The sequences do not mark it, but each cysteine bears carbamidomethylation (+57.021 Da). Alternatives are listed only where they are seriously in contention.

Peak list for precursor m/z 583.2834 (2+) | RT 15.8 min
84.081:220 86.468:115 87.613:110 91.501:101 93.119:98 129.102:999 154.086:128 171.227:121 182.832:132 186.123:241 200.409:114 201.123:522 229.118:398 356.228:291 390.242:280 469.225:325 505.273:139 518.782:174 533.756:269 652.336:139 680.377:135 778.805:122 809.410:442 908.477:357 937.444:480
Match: VEGNNFDSRK
Assignment confidence: secure, 99%
PTMs: none
Molecular formula: C48H76N16O18
Precursor error: -0.1 ppm
Source protein: Protein translocase subunit SecA (secA, A0ABM5M1H7)
Position in protein: 585-594
Order not shown by the fragments: G3-N5, S8-K10
Ions assigned: [(84.081, "Imm-K-NH3"), (129.102, "y1-H2O"), (201.123, "a2"), (229.118, "b2"), (390.242, "y3"), (469.225, "y8 2+"), (505.273, "y4"), (533.756, "y9 2+"), (652.336, "y5"), (937.444, "y8")]

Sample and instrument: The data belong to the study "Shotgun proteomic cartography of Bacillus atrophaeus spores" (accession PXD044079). The sample analysed here came from Bacillus atrophaeus ATCC 9372. Sample details: strain: ATCC 9372; material: spores; extract: SDS-PAGE single band, trypsin digest. Digest: trypsin. Spectrometer: Q Exactive HF.